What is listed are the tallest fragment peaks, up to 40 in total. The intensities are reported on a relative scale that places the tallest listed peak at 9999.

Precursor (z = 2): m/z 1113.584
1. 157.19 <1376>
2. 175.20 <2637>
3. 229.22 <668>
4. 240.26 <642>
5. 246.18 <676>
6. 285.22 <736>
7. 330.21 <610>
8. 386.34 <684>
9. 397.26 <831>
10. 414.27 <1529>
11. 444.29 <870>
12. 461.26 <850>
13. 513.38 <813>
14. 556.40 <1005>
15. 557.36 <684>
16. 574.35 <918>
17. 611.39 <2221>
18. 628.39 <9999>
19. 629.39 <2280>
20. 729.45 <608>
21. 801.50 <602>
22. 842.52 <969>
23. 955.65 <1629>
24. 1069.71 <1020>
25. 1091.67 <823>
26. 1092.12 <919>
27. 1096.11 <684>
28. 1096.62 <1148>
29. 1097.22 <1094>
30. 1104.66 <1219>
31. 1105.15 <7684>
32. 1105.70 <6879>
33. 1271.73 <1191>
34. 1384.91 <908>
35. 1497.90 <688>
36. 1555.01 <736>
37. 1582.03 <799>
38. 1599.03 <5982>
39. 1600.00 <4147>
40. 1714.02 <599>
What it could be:
1) RQEVDTLLNNQNNILNTAR: 0.99
PTMs: none
Formula: C91H156N32O33
Matched intensity: 70%
Bonds covered: 13 of 18
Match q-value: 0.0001
Protein: Protein ERGIC-53 (550798, A0A7M7LRS3)
Location: 379-397
Species: Apis mellifera
Precursor neutral mass: 2225.153 Da
Fragment matches: y1-H2O = 157.19; y1 = 175.20; y2-NH3 = 229.22; y2 = 246.18; b2 = 285.22; y3-NH3 = 330.21; a3 = 386.34; b3-NH3 = 397.26; b3 = 414.27; y4-NH3 = 444.29; y4 = 461.26; b4 = 513.38; y5-H2O = 556.40; y5 = 574.35; b5-NH3 = 611.39; b5 = 628.39; b5 isotope = 629.39; b6 = 729.45; y7 = 801.50; b7 = 842.52; b8 = 955.65; b9 = 1069.71; parent-H2O++ = 1104.66; y11 = 1271.73; y12 = 1384.91; y13 = 1497.90; y14-NH3 = 1582.03; y14 = 1599.03; y14 isotope = 1600.00; y15 = 1714.02

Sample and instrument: In terms of species, the sample is from Apis mellifera. The sample: material: hemocytes; extract: cell-surface tryptic shaving peptides. Digestion enzyme: trypsin. Recorded with HCD fragmentation (instrument: Orbitrap Exploris 240). MS2 resolution: low (0.5 m/z tolerance).